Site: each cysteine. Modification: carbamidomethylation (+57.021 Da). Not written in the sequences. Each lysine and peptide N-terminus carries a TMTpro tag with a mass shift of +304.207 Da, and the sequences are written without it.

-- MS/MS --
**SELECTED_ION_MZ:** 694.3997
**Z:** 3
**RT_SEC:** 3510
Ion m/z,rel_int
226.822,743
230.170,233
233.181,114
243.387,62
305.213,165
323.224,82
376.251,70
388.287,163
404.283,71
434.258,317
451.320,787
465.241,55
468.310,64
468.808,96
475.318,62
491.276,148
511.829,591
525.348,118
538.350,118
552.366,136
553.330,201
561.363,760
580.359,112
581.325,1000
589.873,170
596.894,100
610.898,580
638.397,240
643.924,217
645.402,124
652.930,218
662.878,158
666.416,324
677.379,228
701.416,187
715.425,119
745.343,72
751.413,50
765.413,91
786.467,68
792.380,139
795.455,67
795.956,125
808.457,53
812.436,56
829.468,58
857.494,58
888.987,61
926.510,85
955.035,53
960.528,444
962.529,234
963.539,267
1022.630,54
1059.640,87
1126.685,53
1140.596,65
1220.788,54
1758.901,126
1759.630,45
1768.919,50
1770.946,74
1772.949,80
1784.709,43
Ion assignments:
451.32	y1
552.37	y2
715.43	y3
786.47	y4
857.49	y5
645.40	y6²⁺
795.96	y8²⁺
376.25	b1
491.28	b2
792.38	b4
765.41	b8²⁺
305.21	intact tag
What it could be:
#1 ADWDKAAYTK, probability 0.99
PTMs: only the fixed ones
Chemical formula: C77[13C]21H152N16[15N]6O26
Error: -0.1 ppm
Matched intensity: 17%
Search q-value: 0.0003
Order not fixed by the main ion series: W3-D4

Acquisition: Proteins were subjected to digestion with trypsin. What were the spectra measured on? Orbitrap Fusion Lumos.